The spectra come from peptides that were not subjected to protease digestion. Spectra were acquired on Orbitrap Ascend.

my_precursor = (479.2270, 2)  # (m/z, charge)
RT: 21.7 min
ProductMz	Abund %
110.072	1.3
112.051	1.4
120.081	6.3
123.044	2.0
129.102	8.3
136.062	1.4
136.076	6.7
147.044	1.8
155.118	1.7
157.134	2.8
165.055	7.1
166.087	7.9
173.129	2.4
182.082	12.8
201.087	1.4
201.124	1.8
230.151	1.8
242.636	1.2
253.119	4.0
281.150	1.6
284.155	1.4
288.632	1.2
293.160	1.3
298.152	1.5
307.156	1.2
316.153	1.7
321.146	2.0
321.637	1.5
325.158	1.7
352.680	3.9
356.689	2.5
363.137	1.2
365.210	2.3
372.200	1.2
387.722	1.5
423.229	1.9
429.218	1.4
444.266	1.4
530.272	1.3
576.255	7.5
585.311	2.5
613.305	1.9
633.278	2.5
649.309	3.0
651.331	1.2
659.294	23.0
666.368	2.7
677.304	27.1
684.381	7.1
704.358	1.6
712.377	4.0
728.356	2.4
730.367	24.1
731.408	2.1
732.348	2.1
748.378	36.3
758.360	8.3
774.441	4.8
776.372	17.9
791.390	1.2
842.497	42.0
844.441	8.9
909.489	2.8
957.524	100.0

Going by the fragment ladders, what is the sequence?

In neutral form, the 2+ precursor at m/z 479.2270 has a mass of 956.439 Da.

b series | from N-terminus | start H+ (1.007):
b(n) 372.200: +371.193 = a gap, left open
b(n) 429.218: +57.018 = G
b(n) 576.255: +147.037 = M(+15.99)
b(n) 677.304: +101.049 = T
b(n) 776.372: +99.068 = V
Mass difference, last b ion to MH+ minus H2O: 163.06 = Y

The steps fix [371.193]GM(ox)TVY, where a mass stands for residues that they leave open.

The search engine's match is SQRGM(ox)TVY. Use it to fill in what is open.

Gap 371.193 -> SQR (371.192)
Calculated mass 956.439 Da; observed 956.439 Da.

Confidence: confident, 99%
Ions assigned: {"immonium Y": 136.076, "y1": 182.082, "y2": 281.150, "b5^2": 288.632, "b3": 372.200, "b4": 429.218, "b5": 576.255, "b6-CH4SO": 613.305, "a6": 649.309, "b6-H2O": 659.294, "b6": 677.304, "b7-CH4SO": 712.377, "a7": 748.378, "b7-H2O": 758.360, "b7": 776.372}